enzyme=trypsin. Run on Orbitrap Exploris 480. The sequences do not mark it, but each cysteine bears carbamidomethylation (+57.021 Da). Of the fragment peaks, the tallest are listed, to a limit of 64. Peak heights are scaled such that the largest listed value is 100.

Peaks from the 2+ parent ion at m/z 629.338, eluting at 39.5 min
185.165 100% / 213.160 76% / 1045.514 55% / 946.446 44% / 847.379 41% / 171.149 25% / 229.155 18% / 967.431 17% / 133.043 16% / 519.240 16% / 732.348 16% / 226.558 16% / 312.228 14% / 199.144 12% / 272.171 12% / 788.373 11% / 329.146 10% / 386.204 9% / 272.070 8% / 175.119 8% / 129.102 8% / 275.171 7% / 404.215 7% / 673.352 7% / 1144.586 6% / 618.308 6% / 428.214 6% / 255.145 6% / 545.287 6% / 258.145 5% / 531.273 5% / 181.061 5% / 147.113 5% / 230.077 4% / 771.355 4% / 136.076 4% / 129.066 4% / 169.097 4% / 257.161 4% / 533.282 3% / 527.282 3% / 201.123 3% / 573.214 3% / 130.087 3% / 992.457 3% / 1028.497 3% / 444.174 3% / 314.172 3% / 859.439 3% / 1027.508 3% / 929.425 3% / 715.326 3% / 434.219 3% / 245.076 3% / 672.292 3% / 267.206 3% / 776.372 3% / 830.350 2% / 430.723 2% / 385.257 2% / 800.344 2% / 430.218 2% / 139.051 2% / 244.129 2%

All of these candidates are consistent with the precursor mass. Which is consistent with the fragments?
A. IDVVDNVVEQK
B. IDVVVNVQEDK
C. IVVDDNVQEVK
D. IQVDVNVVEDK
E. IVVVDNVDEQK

Option E. How many b and y ions does each candidate match? 4 for A, 5 for B, 6 for C, 2 for D and 12 for E.

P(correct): 99%
Labelled peaks: {"129.102": "y1-H2O", "130.087": "y1-NH3", "147.113": "y1", "171.149": "internal VV-CO", "185.165": "a2", "199.144": "internal VV", "213.160": "b2", "230.077": "internal DN", "245.076": "internal DE", "257.161": "y2-H2O", "258.145": "y2-NH3", "275.171": "y2", "312.228": "b3", "314.172": "internal VVD", "329.146": "internal VDN", "386.204": "y3-H2O", "404.215": "y3", "428.214": "internal VVDN", "444.174": "internal DNVD", "519.240": "y4", "618.308": "y5", "715.326": "y6-NH3", "732.348": "y6", "830.350": "y7-NH3", "847.379": "y7", "929.425": "y8-NH3", "946.446": "y8", "1027.508": "y9-H2O", "1028.497": "y9-NH3", "1045.514": "y9", "1144.586": "y10"}